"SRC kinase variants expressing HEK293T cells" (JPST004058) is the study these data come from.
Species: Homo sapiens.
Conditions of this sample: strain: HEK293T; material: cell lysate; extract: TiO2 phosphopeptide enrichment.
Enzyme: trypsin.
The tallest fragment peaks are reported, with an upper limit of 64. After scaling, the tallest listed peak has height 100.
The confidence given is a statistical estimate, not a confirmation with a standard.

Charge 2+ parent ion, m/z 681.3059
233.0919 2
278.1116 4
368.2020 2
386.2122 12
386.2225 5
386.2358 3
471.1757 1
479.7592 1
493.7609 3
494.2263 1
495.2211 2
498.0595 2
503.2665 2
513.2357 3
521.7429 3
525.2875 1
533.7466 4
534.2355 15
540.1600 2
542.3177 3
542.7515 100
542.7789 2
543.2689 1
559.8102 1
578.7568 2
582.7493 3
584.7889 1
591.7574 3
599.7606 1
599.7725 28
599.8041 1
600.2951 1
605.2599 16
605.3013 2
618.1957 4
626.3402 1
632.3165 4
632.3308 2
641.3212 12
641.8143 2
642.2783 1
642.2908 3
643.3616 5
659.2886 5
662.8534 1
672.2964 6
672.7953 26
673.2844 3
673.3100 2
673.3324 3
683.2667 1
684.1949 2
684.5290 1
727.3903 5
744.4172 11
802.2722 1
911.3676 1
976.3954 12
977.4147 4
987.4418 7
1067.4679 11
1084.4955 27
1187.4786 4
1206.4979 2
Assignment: YNPY(ph)TTRPNR, 0.99
Molecular formula: C56H85N18O20P
Calculated mass: 1360.5925 Da
Mass error: +3.5 ppm
Matched intensity: 73%
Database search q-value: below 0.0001
Measured neutral mass: 1360.597 Da
Stretches of unproven order: P8-N9
Peak assignments: 386.2122 y3 +PNR, 542.3177 y4 +R, 643.3616 y5 +T, 744.4172 y6 +T, 987.4418 y7 +Y(ph), 494.2263 y7 2+, 1084.4955 y8 +P, 542.7515 y8 2+, 599.7725 y9 2+ +N, 278.1116 b2 +YN, 618.1957 b4 +PY(ph), 976.3954 b7 +TTR, 1187.4786 b9 +PN, 368.2020 y3-H2O, 525.2875 y4-NH3, 626.3402 y5-NH3, 727.3903 y6-NH3, 1067.4679 y8-NH3, 533.7466 y8-H2O 2+, 534.2355 y8-NH3 2+, 802.2722 b6-H2O, 632.3165 parent-H3PO4 2+, 672.2964 parent-H2O 2+, 672.7953 parent-NH3 2+